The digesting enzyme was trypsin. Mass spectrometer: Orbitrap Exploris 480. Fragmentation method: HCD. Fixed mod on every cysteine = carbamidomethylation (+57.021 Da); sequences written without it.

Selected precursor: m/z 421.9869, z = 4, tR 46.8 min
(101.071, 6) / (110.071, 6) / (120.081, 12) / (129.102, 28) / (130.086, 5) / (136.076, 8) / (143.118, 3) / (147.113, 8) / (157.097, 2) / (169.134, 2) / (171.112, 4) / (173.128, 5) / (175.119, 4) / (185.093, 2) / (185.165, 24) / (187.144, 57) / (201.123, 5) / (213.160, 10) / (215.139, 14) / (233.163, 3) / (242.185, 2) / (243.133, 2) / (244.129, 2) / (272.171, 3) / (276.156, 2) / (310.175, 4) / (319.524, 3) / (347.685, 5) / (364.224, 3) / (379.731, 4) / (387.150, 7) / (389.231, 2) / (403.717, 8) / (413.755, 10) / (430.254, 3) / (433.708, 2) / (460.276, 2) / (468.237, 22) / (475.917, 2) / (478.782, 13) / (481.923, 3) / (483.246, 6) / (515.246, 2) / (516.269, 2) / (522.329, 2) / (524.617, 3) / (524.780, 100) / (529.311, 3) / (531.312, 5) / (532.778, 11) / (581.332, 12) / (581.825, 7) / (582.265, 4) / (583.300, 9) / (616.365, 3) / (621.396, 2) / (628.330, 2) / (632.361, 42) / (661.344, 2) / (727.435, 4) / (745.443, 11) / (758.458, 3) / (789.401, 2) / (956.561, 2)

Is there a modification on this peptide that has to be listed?
None.

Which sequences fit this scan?
LKPSSDTPTHVVLYK [99%]

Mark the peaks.
110.071 [immonium H] | 129.102 [y1-H2O] | 130.086 [y1-NH3] | 136.076 [immonium Y] | 147.113 [y1] | 242.185 [b2] | 310.175 [y2] | 319.524 [y8+++] | 379.731 [y6++] | 430.254 [y7++] | 478.782 [y8++] | 481.923 [y13+++] | 522.329 [y4] | 524.617 [y14+++] | 529.311 [y9++] | 532.778 [b10++] | 621.396 [y5] | 628.330 [b6] | 758.458 [y6] | 956.561 [y8]

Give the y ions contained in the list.
y1, y2, y4, y5, y6, y7, y8, y9, y13 and y14.

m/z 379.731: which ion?
Ion y6++ is the peak at m/z 379.731: the last 6 residues (HVVLYK), charge 2+.

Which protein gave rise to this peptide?
L-ribulose-5-phosphate 4-epimerase (BT_0353, Q8AAV9, Bacteroides thetaiotaomicron), residues 70 to 84 (shared; other genes: 11).